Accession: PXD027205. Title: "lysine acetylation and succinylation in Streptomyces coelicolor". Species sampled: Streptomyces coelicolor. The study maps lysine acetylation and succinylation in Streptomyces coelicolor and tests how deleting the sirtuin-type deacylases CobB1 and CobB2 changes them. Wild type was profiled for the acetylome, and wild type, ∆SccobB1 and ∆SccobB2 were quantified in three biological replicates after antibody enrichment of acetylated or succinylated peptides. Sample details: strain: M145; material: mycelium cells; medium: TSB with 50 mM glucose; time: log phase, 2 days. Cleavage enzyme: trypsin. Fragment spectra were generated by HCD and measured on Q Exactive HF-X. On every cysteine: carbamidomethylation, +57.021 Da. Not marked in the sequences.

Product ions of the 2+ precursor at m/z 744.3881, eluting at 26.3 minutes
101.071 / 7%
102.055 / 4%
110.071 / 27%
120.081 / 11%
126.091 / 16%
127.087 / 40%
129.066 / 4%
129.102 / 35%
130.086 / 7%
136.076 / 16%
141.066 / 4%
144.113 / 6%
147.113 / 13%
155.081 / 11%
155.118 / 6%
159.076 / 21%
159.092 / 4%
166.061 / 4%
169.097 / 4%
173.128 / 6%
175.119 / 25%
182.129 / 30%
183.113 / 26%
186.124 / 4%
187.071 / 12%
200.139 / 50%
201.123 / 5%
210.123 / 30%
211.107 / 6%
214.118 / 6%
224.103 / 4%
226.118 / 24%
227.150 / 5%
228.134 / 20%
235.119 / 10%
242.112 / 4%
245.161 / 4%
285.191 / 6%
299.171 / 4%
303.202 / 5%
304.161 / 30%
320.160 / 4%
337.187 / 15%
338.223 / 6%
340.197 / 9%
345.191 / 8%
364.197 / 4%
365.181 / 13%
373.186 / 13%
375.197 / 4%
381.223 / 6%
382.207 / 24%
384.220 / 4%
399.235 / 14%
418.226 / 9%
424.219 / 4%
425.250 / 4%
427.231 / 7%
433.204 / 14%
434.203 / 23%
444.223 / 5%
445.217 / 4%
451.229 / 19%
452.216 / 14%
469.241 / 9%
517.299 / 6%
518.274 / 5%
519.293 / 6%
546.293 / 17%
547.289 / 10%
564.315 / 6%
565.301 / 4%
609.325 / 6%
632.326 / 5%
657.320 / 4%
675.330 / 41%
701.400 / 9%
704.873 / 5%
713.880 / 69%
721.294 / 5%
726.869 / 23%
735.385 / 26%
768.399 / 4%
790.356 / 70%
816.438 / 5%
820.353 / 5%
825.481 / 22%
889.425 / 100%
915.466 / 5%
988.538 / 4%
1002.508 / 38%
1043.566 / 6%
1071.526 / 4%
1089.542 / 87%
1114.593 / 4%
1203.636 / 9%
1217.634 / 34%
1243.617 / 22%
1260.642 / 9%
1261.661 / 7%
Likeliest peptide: QVK[+43.0058]SIVDEIEER
Confidence in the match: 0.90
Modifications: carbamylation on K3 | Formula: C62H106N18O24 | Precursor error: -0.7 ppm | Matched intensity: 47% | Cleavages seen: 10 of 11 | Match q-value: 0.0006
Ion assignments: 101.071 a1, 102.055 Imm-E, 173.128 internal-SI-28, 175.119 y1, 183.113 internal-SI-18, 200.139 a2, 201.123 internal-SI, 210.123 b2-18, 211.107 b2-17, 228.134 b2, 304.161 y2, 381.223 b3-18, 382.207 b3-17, 399.235 b3, 433.204 y3, 445.217 y7^2, 469.241 b4-17, 546.293 y4, 675.330 y5, 735.385 prec-18^2, 790.356 y6, 889.425 y7, 1002.508 y8, 1071.526 y9-18, 1089.542 y9, 1243.617 y10-17, 1260.642 y10